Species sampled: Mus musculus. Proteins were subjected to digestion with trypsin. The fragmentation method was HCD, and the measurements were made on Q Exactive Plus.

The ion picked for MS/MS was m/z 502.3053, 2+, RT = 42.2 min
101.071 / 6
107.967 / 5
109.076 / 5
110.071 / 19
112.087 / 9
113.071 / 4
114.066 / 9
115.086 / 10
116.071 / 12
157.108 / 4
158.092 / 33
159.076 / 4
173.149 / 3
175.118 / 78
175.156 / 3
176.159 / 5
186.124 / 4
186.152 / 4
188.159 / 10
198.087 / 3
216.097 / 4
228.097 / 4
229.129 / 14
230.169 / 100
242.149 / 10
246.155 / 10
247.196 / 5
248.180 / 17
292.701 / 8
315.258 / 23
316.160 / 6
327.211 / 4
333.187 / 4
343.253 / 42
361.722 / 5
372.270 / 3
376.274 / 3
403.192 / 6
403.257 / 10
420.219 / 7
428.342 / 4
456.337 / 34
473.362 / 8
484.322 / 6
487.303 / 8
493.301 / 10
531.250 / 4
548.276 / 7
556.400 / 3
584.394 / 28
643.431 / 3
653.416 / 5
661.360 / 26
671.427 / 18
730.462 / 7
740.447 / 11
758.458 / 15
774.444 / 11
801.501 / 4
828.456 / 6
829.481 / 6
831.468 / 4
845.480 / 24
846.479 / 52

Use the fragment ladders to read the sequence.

Precursor neutral mass is 1002.596 Da (m/z 502.3053, charge state 2+).

Start at 19.018 (water plus a proton) and follow the y series from the C-terminus:
y1 175.118: +156.100 = R
y2 246.155: +71.037 = A
y3 333.187: +87.032 = S
y4 420.219: +87.032 = S
y5 548.276: +128.057 = Q
y6 661.360: +113.084 = L/I
Intact peptide (MH+) less the final y ion: 342.24 = L/I with the terminal +229.16

b series | from N-terminus | start H+ (1.007):
b1 343.253: +342.246 = L/I with the terminal +229.16
b2 456.337: +113.084 = L/I
b3 584.394: +128.057 = Q
b4 671.427: +87.033 = S
b5 758.458: +87.031 = S
Last b -> MH+ - H2O (whole peptide): 227.13 = a gap that could be A + R, or L/I + N, or Q + V

Answer: the peptide is (tmt)-LLQSSAR, with calculated mass 1002.602 Da. Caveat: nothing in these steps tells L from I.

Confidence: 0.99
Peak identities:
230.17: cleaved tag
175.12: y1
343.25: b1
456.34: b2
158.09: y1-NH3
584.39: b3
661.36: y6
315.26: a1
671.43: b4
758.46: b5
229.13: y2-NH3
740.45: b5-H2O
246.16: y2
493.30: prec-H2O++
242.15: internal-LQ
112.09: Imm-R-NH3
548.28: y5
420.22: y4
730.46: a5
101.07: Imm-Q
403.19: y4-NH3
316.16: y3-NH3
653.42: b4-H2O
159.08: internal-SA
333.19: y3
531.25: y5-NH3
216.10: internal-QS
428.34: a2
157.11: y1-H2O
643.43: a4
198.09: internal-QS-H2O
556.40: a3